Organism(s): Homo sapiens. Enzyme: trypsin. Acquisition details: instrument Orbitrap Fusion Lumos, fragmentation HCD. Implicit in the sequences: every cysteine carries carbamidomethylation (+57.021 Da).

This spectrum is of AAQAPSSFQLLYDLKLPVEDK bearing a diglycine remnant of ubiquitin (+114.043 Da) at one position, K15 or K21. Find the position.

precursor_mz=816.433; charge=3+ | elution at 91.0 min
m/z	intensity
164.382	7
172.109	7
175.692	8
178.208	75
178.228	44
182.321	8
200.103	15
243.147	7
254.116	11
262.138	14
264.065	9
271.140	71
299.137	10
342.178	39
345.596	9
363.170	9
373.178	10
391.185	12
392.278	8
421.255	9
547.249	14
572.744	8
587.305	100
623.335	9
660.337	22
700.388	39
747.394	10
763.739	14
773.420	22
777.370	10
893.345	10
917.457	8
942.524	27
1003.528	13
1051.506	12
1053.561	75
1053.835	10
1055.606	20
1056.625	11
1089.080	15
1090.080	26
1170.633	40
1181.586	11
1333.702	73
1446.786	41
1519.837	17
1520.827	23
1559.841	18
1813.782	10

The modification resides on K15; written in full, AAQAPSSFQLLYDLK[GG]LPVEDK. y2 at 262.138, y5 at 587.305 and y6 at 700.388 can be explained by K15 but not by K21.

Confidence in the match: confident, 99%
Fragment annotation: 172.109 [internal AQ-CO]; 200.103 [internal AQ]; 243.147 [a3]; 254.116 [b3-NH3]; 262.138 [y2]; 271.140 [b3]; 342.178 [b4]; 391.185 [y3]; 547.249 [internal PSSFQ]; 587.305 [y5]; 660.337 [internal PSSFQL]; 700.388 [y6]; 942.524 [y7]; 1053.561 [y17^2+]; 1055.606 [y8]; 1089.080 [y18^2+]; 1170.633 [y9]; 1333.702 [y10]; 1446.786 [y11]